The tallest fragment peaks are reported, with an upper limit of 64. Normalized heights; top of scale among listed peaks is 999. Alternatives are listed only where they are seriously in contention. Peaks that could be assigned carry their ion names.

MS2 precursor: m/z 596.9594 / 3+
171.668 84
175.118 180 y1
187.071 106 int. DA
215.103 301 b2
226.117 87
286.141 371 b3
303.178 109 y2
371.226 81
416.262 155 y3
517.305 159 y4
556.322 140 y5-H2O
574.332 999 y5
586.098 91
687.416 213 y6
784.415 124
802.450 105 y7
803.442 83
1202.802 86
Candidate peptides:
  VDALGETDDADLGTLQR - 99%
Mods: none
Formula: C73H121N21O31
Theoretical neutral mass: 1787.8537 Da
Mass error: +1.5 ppm
Matched intensity: 82%
Cleavages seen: 9 of 16
Protein match: Nucleolar protein 58 (BV898_05340, A0A1W0WZZ5)
Position in protein: 373-389
Taxon: Hypsibius exemplaris
Measured neutral mass: 1787.856 Da

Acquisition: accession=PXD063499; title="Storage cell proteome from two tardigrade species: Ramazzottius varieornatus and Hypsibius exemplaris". Species in the dataset: Ramazzottius varieornatus and Hypsibius exemplaris. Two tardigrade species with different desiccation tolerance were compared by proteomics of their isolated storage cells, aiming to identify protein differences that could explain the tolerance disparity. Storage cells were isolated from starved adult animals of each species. Storage cells from 100 starved adults per replicate isolated in HBSS, filtered (35 µm), processed with iST kit (lysis, trypsin digestion); nanoLC C18 120 min gradient, Orbitrap Exploris 480 with FAIMS (CV -45/-60), DDA HCD. Experimental condition: material: storage cells; treatment: starved 48 h. Peptides were produced with trypsin as the protease. Spectra were recorded on Orbitrap Exploris 480 using HCD fragmentation.